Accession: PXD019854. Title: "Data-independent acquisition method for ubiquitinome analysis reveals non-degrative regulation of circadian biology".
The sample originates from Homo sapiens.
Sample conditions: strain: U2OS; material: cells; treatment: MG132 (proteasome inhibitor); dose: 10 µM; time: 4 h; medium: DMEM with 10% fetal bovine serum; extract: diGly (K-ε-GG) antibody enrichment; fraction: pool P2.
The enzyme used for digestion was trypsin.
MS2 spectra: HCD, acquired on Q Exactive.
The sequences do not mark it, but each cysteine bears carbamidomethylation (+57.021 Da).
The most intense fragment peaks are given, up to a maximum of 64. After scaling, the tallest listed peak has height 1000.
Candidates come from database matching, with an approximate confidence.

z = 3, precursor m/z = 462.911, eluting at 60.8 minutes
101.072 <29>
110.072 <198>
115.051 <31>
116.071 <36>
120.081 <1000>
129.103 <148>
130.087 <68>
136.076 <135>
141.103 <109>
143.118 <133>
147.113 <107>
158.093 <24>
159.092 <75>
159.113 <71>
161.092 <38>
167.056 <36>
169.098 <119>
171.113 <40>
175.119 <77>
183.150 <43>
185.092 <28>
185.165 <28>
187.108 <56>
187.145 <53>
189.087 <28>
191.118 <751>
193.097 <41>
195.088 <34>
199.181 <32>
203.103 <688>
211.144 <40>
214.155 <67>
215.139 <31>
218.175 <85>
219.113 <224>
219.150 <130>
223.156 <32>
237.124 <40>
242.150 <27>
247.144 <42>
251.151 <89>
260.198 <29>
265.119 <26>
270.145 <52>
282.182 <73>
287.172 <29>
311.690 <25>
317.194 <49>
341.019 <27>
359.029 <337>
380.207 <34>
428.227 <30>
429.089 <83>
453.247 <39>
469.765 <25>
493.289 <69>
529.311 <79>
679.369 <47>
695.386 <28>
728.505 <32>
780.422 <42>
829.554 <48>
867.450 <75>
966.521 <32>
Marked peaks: 203.103: y2 | 453.247: y4 | 695.386: y5 | 219.113: b2 | 185.092: y2-18 | 191.118: a2 | 159.113: int. VS-28 | 161.092: int. ST-28 | 169.098: int. VS-18 | 183.150: int. LP-28 | 187.108: int. VS | 189.087: int. ST | 211.144: int. LP | 219.150: int. FV-28 | 223.156: int. HL-28 | 247.144: int. FV | 251.151: int. HL | 380.207: int. K(+114.04)H | 493.289: int. K(+114.04)HL | 679.369: int. WK(+114.04)HL | 110.072: immonium H | 120.081: immonium F | 159.092: immonium W
First choice: AFVSTWK(+114.04)HLPS
Match confidence: 0.50
Alternatives: none
Precursor neutral mass: 1385.711 Da